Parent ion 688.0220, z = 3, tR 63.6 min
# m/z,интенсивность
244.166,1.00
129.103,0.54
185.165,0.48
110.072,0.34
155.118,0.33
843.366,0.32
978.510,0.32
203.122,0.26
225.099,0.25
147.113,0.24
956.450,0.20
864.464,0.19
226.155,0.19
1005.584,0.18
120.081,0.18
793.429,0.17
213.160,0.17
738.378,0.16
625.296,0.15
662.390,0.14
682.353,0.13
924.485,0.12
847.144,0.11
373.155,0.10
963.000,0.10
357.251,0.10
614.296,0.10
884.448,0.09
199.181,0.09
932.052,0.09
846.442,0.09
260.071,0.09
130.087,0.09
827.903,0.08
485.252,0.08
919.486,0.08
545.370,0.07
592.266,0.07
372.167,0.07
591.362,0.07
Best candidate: HSFLENDLKNAMASFLPK
Posterior probability: 99%
Mods: none
Molecular formula: C93H144N24O27S
Theoretical neutral mass: 2061.0353 Da
Mass error: +4.3 ppm
Matched intensity: 62%
Backbone bonds with an ion: 14 of 17
Taxon: Homo sapiens
Precursor neutral mass: 2061.044 Da
Residues the ladder does not order: N6-D7, A13-F15
Annotated peaks:
m/z 110.072: imm H
m/z 120.081: imm F
m/z 129.103: y1-H2O+
m/z 130.087: y1-NH3+
m/z 147.113: y1+
m/z 225.099: b2+
m/z 226.155: y2-H2O+
m/z 244.166: y2+
m/z 357.251: y3+
m/z 372.167: b3+
m/z 485.252: b4+
m/z 614.296: b5+
m/z 662.390: y6+
m/z 793.429: y7+
m/z 843.366: b7+
m/z 864.464: y8+
m/z 919.486: y16++
m/z 956.450: b8+
m/z 963.000: y17++
m/z 978.510: y9+

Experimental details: The sample comes from Homo sapiens. Tandem mass spectra were obtained by HCD.